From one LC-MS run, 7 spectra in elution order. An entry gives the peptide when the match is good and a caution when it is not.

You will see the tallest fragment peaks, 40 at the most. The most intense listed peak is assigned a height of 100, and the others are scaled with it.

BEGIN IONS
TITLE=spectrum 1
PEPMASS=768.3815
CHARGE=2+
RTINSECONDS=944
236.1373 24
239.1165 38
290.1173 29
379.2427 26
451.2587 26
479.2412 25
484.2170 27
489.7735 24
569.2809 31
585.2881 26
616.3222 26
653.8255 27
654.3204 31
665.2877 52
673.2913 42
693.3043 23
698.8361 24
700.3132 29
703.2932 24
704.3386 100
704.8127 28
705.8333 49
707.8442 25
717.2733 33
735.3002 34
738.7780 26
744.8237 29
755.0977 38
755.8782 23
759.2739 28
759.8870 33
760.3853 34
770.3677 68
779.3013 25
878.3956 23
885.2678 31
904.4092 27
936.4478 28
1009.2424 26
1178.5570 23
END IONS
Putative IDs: {"KHLDEYASIASSSK": "weak, 60%", "something else": "weak, 40%"}
Labelled peaks: 379.2427 b3 | 479.2412 y5 | 704.3386 y13^2 | 759.8870 prec-17^2 | 760.3853 prec-17^2 M+1

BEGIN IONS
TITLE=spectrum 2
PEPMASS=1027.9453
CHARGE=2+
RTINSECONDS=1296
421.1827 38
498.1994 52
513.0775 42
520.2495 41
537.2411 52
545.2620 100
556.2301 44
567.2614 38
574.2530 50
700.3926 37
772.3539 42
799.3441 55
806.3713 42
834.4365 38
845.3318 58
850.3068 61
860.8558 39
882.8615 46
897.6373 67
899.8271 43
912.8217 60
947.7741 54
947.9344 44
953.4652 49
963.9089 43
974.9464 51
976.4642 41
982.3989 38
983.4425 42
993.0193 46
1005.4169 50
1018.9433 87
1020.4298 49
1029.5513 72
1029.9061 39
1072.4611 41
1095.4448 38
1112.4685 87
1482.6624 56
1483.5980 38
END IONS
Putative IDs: {"GNSSLNPC(+57.02)LEGSASSGSESSK": "weak, 60%", "something else": "weak, 40%"}
Labelled peaks: 537.2411 y5 | 556.2301 b6-17 | 983.4425 y11 | 1018.9433 prec-18^2 | 1072.4611 b10 | 1095.4448 y12-17 | 1112.4685 y12 | 1482.6624 y15

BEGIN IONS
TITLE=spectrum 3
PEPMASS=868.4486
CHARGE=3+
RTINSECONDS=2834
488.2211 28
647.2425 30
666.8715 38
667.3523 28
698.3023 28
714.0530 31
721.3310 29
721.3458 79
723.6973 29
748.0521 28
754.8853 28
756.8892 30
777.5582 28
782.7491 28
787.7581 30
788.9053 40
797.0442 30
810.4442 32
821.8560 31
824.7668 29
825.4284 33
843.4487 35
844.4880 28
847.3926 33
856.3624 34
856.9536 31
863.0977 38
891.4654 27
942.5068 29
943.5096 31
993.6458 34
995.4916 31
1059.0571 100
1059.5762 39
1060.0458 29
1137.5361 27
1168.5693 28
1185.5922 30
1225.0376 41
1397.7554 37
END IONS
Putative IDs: {"MNNKPLFLHHVIMHGIPNFESK": "weak, 60%", "something else": "weak, 40%"}
Labelled peaks: 488.2211 b4 | 721.3458 y6 | 754.8853 y13^2 | 824.7668 y21^3 | 856.9536 b14^2 | 891.4654 y8 | 1185.5922 b20^2

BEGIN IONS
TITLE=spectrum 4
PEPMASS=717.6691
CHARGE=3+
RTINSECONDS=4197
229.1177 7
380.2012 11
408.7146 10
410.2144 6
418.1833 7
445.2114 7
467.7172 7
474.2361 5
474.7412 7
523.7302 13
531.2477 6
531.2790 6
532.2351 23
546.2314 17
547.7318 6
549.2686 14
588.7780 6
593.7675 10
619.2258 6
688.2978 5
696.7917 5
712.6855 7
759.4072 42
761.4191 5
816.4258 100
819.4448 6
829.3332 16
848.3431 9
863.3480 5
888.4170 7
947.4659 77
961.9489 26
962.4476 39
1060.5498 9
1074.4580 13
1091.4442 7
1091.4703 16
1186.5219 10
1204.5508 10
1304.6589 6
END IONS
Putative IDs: {"EVFSSHC(+57.02)PFLMGPIEC(+57.02)LK": "strong, 90%"}
Labelled peaks: 229.1177 b2 | 380.2012 y6^2 | 408.7146 y7^2 | 445.2114 b4-18 | 474.2361 y8^2 | 532.2351 b5-18 | 546.2314 b9^2 | 549.2686 y4 | 593.7675 b10-18^2 | 759.4072 y6 | 816.4258 y7 | 829.3332 b7-18 | 888.4170 y15^2 | 947.4659 y8 | 961.9489 y16^2 | 962.4476 y16^2 M+1 | 1060.5498 y9 | 1091.4703 b9 | 1186.5219 b10-18 | 1204.5508 b10 | 1304.6589 y11

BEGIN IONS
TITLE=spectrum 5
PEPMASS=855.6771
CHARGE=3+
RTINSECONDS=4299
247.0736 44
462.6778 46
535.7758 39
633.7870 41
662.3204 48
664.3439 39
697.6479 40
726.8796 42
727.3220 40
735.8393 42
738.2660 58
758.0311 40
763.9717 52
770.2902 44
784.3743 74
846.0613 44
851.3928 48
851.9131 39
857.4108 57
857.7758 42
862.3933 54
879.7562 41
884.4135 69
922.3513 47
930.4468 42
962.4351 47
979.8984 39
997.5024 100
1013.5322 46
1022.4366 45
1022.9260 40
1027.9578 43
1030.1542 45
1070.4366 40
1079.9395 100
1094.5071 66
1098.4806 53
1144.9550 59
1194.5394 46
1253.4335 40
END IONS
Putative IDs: {"EFMDSYLMNHFDLPTC(+57.02)DNC(+57.02)R": "weak, 60%", "something else": "weak, 40%"}
Labelled peaks: 922.3513 y7 | 1070.4366 y17-18^2 | 1144.9550 y18^2

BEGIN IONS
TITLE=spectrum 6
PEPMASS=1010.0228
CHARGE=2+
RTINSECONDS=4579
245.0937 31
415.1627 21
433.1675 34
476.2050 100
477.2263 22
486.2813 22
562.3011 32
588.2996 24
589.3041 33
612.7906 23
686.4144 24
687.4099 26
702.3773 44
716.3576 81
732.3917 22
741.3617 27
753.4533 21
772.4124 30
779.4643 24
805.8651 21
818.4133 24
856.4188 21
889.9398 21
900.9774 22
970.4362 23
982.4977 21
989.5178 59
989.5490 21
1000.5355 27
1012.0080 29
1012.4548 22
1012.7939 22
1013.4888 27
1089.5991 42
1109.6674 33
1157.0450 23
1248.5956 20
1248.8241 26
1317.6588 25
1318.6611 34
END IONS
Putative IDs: {"AEFQILDNVDSTGELIVR": "strong, 90%"}
Labelled peaks: 476.2050 b4 | 686.4144 y6 | 702.3773 b6 | 772.4124 y14^2 | 900.9774 y16-18^2 | 989.5178 y9 | 1013.4888 b9-17 | 1317.6588 y12 | 1318.6611 y12 M+1

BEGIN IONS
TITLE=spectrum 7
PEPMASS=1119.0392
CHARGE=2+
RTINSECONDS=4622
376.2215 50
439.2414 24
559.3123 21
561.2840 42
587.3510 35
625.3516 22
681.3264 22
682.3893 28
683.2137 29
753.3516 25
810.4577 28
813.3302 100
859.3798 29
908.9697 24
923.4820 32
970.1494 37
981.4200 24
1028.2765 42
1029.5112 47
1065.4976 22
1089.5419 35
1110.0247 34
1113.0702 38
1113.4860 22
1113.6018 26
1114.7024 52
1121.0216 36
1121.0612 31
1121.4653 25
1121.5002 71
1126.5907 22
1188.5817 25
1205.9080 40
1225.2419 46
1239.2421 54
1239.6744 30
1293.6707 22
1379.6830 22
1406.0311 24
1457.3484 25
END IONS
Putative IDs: {"(-17.03)-QDNTEELWLLHSNIDAIDK": "weak, 60%", "ELEYC(+57.02)KRNLEQENQNLR via the M+1 peak": "very weak, 10%", "something else": "very weak, 30%"}
Another sequence also explains some of the peaks.
Labelled peaks, assuming the first: 561.2840 y5 | 683.2137 b6-17 | 813.3302 b7 | 1110.0247 prec-18^2

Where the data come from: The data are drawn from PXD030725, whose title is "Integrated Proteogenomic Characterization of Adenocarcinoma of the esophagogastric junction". Sample: Homo sapiens. The sample: material: esophagogastric junction tissue. Cleavage enzyme: trypsin. Mass spectrometer used: autoflex.